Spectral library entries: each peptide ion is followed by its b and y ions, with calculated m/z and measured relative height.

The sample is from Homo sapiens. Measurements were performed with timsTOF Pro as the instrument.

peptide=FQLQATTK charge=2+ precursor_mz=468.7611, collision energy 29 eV
248.160	789	y2
276.134	967	b2
548.304	747	y5
661.388	999	y6
789.446	200	y7

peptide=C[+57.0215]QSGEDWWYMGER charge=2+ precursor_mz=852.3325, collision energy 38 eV
289.096	503	b2
361.183	700	y3
376.129	722	b3
492.223	678	y4
655.287	999	y5
677.220	671	b6
841.366	510	y6
863.299	430	b7
1027.445	277	y7
1049.378	518	b8
1142.472	438	y8
1212.442	262	b9
1271.515	139	y9
1328.536	583	y10
1415.568	525	y11

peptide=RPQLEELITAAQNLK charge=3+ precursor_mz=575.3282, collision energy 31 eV
374.240	340	y3
433.740	353	b7^2+
495.304	443	b4
502.298	193	y4
540.806	326	b9^2+
573.336	406	y5
624.346	556	b5
644.373	519	y6
745.420	999	y7
753.389	819	b6
858.504	390	y8
866.473	166	b7
979.557	346	b8
1080.605	186	b9
1100.631	323	y10

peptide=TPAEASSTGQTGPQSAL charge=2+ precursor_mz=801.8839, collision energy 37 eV
515.282	56	y5
673.352	337	y7
745.336	905	b8
801.410	999	y8
802.358	805	b9
858.432	643	y9
930.416	87	b10
1031.464	144	b11
1088.485	524	b12

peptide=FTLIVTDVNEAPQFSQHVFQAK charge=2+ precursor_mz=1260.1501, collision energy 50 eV
362.207	859	b3
493.277	599	y4
574.360	589	b5
592.345	999	y5
675.408	899	b6
790.435	599	b7
889.503	889	b8
944.495	559	y8
1003.546	649	b9
1203.626	360	b11
1316.675	340	y11
1387.712	460	y12

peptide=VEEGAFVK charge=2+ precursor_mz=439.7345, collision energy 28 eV
246.181	743	y2
358.161	679	b3
521.308	470	y5
650.351	935	y6
779.393	999	y7